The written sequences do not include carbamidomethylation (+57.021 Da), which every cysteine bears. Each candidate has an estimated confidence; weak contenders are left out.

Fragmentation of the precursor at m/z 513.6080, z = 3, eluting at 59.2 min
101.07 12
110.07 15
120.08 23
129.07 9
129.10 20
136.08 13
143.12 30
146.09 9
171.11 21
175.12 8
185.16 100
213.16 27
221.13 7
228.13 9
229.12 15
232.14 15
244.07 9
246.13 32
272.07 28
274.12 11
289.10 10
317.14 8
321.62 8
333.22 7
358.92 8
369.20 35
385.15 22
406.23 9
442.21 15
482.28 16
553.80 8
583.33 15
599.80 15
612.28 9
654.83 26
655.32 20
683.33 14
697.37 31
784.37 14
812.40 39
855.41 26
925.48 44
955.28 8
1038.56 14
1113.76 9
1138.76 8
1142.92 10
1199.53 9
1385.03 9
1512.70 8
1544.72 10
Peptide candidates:
- LVQCILDNTIHGR (very high)
Molecular formula: C65H111N21O20S; Calculated mass: 1537.8035 Da; Precursor mass error: -0.9 ppm; Matched intensity: 57%; Cleavages seen: 11 of 12; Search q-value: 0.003; Source protein: COP9 signalosome complex subunit 2 (COPS2, A0A8D1PJA4); Position in protein: 396-408; Measured neutral mass: 1537.802 Da; Peptide ends: one end was not made by the enzyme
Ion assignments:
185.16	a2
925.48	y8
812.40	y7
369.20	y3
246.13	internal CI-CO
697.37	y6
213.16	b2
654.83	y11-H2O²⁺
655.32	y11-NH3²⁺
482.28	y4
232.14	y2
110.07	H immonium
229.12	internal LD
599.80	y10²⁺
583.33	y5
1038.56	y9
101.07	Q immonium
274.12	internal CI
289.10	internal QC
228.13	internal VQ
175.12	y1

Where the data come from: Biological source: Sus scrofa domesticus. Experimental condition: material: cerebellar synaptosome AMPA receptor complexes; treatment: GluA4 nanobody (Nb74) pull-down. Proteins were cut into peptides with trypsin. Fragmentation: HCD; instrument: Q Exactive Plus.